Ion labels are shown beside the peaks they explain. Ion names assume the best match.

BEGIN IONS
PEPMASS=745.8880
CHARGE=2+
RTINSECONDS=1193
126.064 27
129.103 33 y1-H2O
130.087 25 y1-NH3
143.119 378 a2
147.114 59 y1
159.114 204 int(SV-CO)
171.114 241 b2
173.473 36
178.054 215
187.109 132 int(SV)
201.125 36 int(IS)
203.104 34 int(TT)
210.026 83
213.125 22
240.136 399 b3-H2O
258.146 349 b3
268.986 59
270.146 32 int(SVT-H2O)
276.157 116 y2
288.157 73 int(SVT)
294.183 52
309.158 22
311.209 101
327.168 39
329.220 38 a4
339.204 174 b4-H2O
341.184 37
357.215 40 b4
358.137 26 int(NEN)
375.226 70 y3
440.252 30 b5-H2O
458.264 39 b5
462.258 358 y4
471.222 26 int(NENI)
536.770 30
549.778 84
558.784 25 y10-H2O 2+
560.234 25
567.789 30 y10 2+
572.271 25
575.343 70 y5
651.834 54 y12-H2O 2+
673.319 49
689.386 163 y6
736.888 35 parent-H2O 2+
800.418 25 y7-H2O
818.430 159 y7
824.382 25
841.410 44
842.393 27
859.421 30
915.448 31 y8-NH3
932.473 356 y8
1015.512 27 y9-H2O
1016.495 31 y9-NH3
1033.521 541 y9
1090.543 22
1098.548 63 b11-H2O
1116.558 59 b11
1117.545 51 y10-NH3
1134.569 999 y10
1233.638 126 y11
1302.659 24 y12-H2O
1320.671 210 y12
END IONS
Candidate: GISVTTNENISVEK
Confidence in the match: 0.99
Mods: none; Formula: C62H107N17O25; Monoisotopic mass: 1489.7624 Da; Matched intensity: 85%; Species: Kuenenia stuttgartiensis; Order not shown by the fragments: G1-I2

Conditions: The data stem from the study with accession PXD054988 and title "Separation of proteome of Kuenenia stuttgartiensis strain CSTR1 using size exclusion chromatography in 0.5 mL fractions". This one is from Candidatus Kuenenia stuttgartensis. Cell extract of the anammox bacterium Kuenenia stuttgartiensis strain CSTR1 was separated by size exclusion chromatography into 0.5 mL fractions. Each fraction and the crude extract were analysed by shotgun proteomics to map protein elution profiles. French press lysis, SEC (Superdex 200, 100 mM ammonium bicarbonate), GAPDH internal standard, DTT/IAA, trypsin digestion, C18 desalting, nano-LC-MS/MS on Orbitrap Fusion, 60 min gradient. Experimental condition: run type: fraction series; strain: CSTR1; material: cell extract; extract: size exclusion fraction F18 (0.5 mL); fraction: F18. Enzymatic digestion was performed using trypsin. Acquired on Orbitrap Fusion with HCD.